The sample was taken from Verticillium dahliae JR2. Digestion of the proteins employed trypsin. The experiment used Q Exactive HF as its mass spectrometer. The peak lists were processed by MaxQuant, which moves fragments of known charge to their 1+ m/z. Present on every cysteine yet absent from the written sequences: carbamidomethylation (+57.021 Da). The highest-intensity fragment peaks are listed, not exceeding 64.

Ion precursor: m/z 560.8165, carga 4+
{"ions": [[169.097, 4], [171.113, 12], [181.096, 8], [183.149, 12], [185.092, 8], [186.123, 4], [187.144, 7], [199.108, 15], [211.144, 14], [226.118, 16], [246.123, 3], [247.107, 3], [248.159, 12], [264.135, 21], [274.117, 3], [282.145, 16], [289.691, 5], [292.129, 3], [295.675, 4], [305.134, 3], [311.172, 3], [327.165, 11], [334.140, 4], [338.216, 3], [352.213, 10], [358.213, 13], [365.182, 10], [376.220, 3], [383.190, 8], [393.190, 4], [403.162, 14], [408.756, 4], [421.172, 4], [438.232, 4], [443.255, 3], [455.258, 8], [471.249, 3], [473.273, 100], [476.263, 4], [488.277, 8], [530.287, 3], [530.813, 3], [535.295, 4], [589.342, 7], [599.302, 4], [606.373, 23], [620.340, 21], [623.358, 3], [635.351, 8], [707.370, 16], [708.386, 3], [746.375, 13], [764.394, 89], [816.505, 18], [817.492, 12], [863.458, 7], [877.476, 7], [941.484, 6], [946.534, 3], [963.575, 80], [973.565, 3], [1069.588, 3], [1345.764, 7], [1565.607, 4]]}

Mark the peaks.
248.16 (y2), 376.22 (y3), 473.27 (y4), 620.34 (y5), 707.37 (y6), 764.39 (y7), 877.48 (y8), 606.37 (b5), 352.21 (b6^2), 816.51 (b7), 408.76 (b7^2), 963.58 (b8), 530.81 (b9^2), 455.26 (b12^3), 358.21 (y3-H2O), 746.38 (y7-H2O), 476.26 (b4-NH3), 589.34 (b5-NH3), 946.53 (b8-NH3), 623.36 (b11-NH3^2), 1345.76 (b12-H2O), 171.11 (int(IG)), 181.10 (int(PT-H2O)), 183.15 (int(LP-CO)), 199.11 (int(PT)), 211.14 (int(LP)), 226.12 (int(PQ)), 274.12 (int(GSF-H2O)), 292.13 (int(GSF)), 327.17 (int(PQT))

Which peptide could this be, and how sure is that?
KHLNLPLFPTTTIGSFPQTK
Est. probability: 99%

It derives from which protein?
5-methyltetrahydropteroyltriglutamate--homocysteine S-methyltransferase (BJF96_g7492, A0A2J8FR33), residues 427 to 446.

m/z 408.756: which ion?
The ion observed at m/z 408.756 is b7^2. It represents the first 7 residues (KHLNLPL), charge 2+.